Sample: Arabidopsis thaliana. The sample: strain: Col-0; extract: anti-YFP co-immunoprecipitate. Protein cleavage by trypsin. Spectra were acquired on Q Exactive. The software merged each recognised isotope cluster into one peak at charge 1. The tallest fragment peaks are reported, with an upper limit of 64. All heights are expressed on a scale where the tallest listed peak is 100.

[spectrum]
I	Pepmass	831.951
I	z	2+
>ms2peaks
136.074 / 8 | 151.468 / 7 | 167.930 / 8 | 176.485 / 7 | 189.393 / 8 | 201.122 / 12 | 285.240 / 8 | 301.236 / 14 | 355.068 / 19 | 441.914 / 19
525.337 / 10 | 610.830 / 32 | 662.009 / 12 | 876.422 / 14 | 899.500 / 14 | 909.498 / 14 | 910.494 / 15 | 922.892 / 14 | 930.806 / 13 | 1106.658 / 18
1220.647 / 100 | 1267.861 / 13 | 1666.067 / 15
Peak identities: 1220.647 (y11) | 610.830 (y11²⁺) | 910.494 (y8 isotope) | 909.498 (y8) | 201.122 (b2) | 136.074 (Y immonium)
Peptide: LSIEPDVASYNTLIK
Posterior probability: 60%